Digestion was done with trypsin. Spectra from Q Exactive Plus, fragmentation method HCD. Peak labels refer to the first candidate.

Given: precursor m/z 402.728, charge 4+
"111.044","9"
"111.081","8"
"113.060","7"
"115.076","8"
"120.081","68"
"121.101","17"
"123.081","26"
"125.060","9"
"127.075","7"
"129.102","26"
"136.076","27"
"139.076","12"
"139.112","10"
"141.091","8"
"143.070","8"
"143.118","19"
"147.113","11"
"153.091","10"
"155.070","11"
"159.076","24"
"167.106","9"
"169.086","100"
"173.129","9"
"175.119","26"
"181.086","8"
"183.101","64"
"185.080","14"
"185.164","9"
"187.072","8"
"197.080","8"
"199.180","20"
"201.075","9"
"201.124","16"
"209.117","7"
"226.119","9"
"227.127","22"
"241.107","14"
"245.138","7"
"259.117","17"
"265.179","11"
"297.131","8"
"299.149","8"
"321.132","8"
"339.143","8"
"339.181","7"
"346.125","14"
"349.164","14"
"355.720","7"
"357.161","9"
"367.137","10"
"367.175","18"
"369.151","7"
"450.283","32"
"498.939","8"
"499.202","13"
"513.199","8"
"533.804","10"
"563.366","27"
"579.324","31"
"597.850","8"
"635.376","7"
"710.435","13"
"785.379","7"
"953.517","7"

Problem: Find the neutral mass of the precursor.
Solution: The value is 1606.883 Da, the product of (m/z − 1.00728) and 4.

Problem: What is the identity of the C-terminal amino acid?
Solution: R (arginine).

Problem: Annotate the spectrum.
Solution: y(1) +R at 175.119, y(3) +FK at 450.283, y(4) +L at 563.366, y(5) +F at 710.435, y(5)^2 at 355.720, y(7) +NE at 953.517, y(8)^2 +I at 533.804, y(9)^2 +K at 597.850, y(12)^3 +DAN at 498.939, a(2) at 201.124, immonium F at 120.081

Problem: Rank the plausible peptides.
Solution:
1. IDANKINEFLFKR	secure

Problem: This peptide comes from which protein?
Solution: Pyruvate, phosphate dikinase (P51776, Giardia intestinalis), residues 379 to 391; it is shared, with other genes numbering 3.

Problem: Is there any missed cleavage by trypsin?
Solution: 2 in total, after K5 and K12.

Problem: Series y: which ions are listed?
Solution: y1, y3, y4, y5, y7, y8, y9 and y12.

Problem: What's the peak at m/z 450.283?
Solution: m/z 450.283 = y(3); the last 3 residues (FKR), charge 1+.